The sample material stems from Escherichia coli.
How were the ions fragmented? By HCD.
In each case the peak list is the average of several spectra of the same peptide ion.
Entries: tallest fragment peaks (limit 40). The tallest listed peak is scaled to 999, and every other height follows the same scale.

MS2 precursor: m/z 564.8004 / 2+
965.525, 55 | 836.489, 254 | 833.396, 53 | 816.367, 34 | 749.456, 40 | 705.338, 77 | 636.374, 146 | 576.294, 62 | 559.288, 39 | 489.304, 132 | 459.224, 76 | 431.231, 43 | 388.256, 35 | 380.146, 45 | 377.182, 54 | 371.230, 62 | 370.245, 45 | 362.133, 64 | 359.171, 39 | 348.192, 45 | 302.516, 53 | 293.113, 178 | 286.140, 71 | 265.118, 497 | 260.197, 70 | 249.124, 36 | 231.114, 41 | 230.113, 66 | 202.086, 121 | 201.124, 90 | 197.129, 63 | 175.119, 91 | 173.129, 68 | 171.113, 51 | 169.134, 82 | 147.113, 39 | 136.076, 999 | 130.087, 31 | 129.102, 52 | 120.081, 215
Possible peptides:
#1 YESLFTQLK	99%
Modified residues: none
Explained intensity: 79%
Order not shown by the fragments: none
Peak identities:
mz,ion
147.113,y1
260.197,y2
388.256,y3
489.304,y4
636.374,y5
749.456,y6
836.489,y7
965.525,y8
293.113,b2
380.146,b3
129.102,y1-H2O
130.087,y1-NH3
370.245,y3-H2O
371.230,y3-NH3
362.133,b3-H2O
265.118,a2
173.129,SL-CO internal
201.124,SL internal
230.113,TQ internal
231.114,FT-H2O internal
249.124,FT internal
348.192,SLF internal
359.171,FTQ-H2O internal
377.182,FTQ internal
120.081,immonium F
136.076,immonium Y